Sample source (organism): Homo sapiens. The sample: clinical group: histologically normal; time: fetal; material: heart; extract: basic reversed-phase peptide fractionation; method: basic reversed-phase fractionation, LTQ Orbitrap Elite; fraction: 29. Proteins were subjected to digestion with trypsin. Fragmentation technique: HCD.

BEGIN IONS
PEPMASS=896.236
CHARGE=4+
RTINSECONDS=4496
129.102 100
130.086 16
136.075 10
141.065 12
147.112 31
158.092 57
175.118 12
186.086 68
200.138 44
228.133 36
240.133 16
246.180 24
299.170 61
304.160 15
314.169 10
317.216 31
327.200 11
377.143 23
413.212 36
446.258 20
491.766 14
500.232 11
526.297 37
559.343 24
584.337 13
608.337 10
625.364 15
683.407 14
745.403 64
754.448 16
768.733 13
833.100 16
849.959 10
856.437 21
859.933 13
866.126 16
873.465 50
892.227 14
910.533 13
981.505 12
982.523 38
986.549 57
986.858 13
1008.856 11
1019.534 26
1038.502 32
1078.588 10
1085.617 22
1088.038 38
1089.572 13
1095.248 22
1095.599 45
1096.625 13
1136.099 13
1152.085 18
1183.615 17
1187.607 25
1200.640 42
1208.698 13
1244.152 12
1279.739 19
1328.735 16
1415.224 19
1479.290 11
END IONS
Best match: NALNIVKNDLIAKVDELTC(cam)EKDVLQGELEAVK
Reliability: very high
Modifications: carbamidomethylation on C19
Formula: C155H265N41O53S
Monoisotopic mass: 3580.9022 Da
Organism: Homo sapiens
Annotation:
129.102  y1-H2O
186.086  b2
745.403  y7
299.170  b3
986.549  y9
158.092  a2
873.465  y8
1095.599  b10
200.138  int. AK
1200.640  y11
982.523  b9
1088.038  y19²⁺
526.297  b5
413.212  b4
228.133  int. LN
1038.502  y18²⁺
317.216  y3
147.112  y1
1019.534  y27³⁺
1187.607  y21²⁺
246.180  y2
559.343  y5
1085.617  y10
1095.248  y29³⁺
856.437  y8-NH3
446.258  y4
1415.224  y25²⁺
1279.739  b12
1152.085  y20²⁺
1183.615  y11-NH3
130.086  y1-NH3
1328.735  y12
866.126  b23³⁺
833.100  b22³⁺
625.364  b6
491.766  b9²⁺
859.933  y15²⁺
1208.698  b11
1244.152  y22²⁺
327.200  int. NIV
849.959  y30⁴⁺
314.169  int. LEA
1078.588  b10-NH3
608.337  b6-NH3